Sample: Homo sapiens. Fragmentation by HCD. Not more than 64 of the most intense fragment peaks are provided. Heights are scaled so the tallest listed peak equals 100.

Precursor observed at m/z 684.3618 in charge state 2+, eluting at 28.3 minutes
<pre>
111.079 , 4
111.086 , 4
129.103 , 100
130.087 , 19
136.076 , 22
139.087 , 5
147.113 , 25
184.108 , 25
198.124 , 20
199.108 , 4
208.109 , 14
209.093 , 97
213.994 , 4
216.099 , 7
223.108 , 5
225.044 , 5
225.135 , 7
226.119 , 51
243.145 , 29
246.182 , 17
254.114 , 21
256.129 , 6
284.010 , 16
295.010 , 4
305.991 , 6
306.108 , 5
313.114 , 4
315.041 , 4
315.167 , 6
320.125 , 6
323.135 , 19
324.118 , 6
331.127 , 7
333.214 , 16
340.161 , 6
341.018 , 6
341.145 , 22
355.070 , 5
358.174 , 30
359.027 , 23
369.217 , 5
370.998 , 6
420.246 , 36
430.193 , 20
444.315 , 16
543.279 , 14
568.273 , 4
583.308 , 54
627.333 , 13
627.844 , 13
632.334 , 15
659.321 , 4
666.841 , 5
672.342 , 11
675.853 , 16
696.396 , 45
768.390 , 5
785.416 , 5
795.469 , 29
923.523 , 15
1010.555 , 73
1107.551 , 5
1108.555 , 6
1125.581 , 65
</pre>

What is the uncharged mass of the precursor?
It comes to 1366.709 Da, via (m/z − 1.00728) × 2.

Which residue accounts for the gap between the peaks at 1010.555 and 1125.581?
The observed gap, 115.026, agrees with the residue mass of aspartate (D), 115.027.

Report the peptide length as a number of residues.
It contains 12 residues.

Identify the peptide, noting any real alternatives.
NKDSQVIYSSVK
Estimated probability: 99%

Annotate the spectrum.
129.10 (y1-18); 130.09 (y1-17); 136.08 (immonium Y); 147.11 (y1); 216.10 (int. SQ); 225.14 (b2-18); 226.12 (b2-17); 243.15 (b2); 246.18 (y2); 313.11 (int. DSQ-18); 315.17 (int. SQV); 331.13 (int. DSQ); 333.21 (y3); 340.16 (b3-18); 341.15 (b3-17); 358.17 (b3); 420.25 (y4); 430.19 (int. DSQV); 583.31 (y5); 675.85 (prec-17^2); 696.40 (y6); 768.39 (b7-17); 785.42 (b7); 795.47 (y7); 923.52 (y8); 1010.56 (y9); 1108.56 (y10-17); 1125.58 (y10)

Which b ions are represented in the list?
b2, b3 and b7.

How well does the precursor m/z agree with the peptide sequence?
The m/z should be 684.3619 in theory, so the error is -0.1 ppm.